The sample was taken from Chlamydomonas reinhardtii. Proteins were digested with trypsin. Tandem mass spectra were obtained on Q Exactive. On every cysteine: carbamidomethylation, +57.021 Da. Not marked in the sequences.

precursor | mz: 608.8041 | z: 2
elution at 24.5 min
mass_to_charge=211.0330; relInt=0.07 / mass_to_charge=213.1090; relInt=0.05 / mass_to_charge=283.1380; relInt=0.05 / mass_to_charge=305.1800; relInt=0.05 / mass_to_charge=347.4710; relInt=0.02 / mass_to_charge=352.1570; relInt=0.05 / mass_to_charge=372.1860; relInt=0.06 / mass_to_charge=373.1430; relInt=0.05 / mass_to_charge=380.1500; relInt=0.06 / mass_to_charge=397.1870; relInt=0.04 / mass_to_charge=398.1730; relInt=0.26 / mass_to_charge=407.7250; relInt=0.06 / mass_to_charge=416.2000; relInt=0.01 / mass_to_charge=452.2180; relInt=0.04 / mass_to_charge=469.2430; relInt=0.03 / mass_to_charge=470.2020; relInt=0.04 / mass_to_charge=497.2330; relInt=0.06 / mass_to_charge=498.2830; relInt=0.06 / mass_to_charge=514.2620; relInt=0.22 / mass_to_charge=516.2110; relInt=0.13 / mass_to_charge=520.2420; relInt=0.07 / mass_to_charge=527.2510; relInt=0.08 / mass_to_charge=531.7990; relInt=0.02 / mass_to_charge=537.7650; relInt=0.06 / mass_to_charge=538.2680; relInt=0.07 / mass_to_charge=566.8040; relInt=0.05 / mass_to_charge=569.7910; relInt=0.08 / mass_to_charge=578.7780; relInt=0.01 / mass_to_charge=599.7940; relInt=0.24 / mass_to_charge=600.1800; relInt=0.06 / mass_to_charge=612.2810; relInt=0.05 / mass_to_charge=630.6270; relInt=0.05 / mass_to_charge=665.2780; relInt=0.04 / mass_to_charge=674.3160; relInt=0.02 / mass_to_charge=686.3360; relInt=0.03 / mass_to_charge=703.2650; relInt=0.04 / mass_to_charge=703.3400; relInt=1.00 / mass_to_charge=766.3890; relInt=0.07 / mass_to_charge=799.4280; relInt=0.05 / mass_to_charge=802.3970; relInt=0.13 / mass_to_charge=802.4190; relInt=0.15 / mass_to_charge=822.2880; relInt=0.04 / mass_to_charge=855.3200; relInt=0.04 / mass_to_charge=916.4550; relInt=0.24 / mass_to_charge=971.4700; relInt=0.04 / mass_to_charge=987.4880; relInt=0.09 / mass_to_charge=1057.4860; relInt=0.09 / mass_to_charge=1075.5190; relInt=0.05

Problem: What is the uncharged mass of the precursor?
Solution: By the relation M = (m/z − 1.00728) × 2, M is 1215.594 Da.

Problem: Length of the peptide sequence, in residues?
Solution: Length: 12 residues.

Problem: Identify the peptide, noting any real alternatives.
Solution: AASANVPDWASK [secure, 99%]

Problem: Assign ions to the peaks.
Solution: 703.3400 is y6, 916.4550 is y8, 599.7940 is p-H2O²⁺, 514.2620 is b6, 987.4880 is y9, 1057.4860 is y10-NH3, 497.2330 is b6-NH3, 372.1860 is int(SANV), 537.7650 is y10²⁺, 283.1380 is b4-H2O, 305.1800 is y3, 470.2020 is int(PDWA), 397.1870 is b5-H2O

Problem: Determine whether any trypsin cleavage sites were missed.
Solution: No missed cleavages.

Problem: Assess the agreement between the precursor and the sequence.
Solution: Theoretical m/z 608.8015; mass error +4.3 ppm.

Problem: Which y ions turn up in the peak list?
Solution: y3, y6, y8, y9 and y10.

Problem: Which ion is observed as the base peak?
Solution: It is y6 at m/z 703.3400: the last 6 residues (PDWASK), charge 1+.